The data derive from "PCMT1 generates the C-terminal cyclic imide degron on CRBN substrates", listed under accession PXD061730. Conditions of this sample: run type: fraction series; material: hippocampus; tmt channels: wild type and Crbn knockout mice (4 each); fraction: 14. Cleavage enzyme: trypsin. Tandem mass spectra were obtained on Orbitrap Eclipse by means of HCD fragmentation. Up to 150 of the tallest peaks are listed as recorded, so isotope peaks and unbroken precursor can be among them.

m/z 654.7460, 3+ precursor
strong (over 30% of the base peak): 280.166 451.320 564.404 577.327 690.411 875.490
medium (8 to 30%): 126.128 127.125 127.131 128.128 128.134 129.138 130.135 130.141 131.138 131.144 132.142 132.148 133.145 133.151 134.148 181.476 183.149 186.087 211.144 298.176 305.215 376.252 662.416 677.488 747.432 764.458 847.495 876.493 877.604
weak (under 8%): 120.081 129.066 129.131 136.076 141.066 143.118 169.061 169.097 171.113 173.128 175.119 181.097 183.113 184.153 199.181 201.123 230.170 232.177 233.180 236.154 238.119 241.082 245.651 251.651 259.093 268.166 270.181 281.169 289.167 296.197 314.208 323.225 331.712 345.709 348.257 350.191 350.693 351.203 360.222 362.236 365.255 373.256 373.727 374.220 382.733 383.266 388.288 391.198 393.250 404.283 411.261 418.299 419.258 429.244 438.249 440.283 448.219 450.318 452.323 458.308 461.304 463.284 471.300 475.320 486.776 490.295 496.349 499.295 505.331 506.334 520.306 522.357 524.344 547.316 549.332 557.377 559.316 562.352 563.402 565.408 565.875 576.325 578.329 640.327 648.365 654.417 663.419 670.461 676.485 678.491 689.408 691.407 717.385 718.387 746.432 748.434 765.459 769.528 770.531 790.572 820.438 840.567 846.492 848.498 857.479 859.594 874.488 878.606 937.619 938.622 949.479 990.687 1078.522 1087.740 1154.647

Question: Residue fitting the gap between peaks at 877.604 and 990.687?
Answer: A residue mass of 113.084, that of leucine or isoleucine (L/I), matches the observed gap of 113.083.

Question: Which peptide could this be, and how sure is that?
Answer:
* (+304.21)-ASGGIGQPLSLLLK(+304.21) (confident, 99%)

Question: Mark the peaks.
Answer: b7 at 875.490; b4 at 577.327; y1 at 451.320; y2 at 564.404; b5 at 690.411; int PLS-18 at 280.166; tag reporter at 133.145; b6 at 747.432; y3 at 677.488; tag reporter at 132.148; int PL-28 at 183.149; tag reporter at 134.148; a7 at 847.495; tag reporter at 132.142; int PLS at 298.176; tag reporter at 131.138; tag reporter at 131.144; a5 at 662.416; y5 at 877.604; int PL at 211.144; b1 at 376.252; tag reporter at 130.135; tag reporter at 130.141; int GQ at 186.087; tag reporter at 133.151; tag reporter at 126.128; tag reporter at 128.128; tag reporter at 129.138; tag reporter at 127.131; b7 isotope at 876.493; tag reporter at 127.125; tag reporter at 128.134; cleaved tag at 305.215; tag reporter at 129.131; y4 at 790.572; b3 at 520.306; int LS at 201.123; b2 at 463.284; b4 isotope at 578.329; int PLSL at 411.261; b10-18 at 1154.647; y7 at 1087.740; int LS-28 at 173.128; y2 isotope at 565.408; y1 isotope at 452.323; a1 at 348.257; b6 isotope at 748.434; a4 at 549.332; y3 isotope at 678.491; int LSL at 314.208; int PLS-18 isotope at 281.169; int PLSLL at 524.344; b7-18 at 857.479; a7 isotope at 848.498; int GI at 171.113; y5 isotope at 878.606; b4-18 at 559.316; y6 at 990.687; int LSL-18 at 296.197; int GI-28 at 143.118; a5 isotope at 663.419; int LS-18 at 183.113; y5-18 at 859.594; int PL-28 isotope at 184.153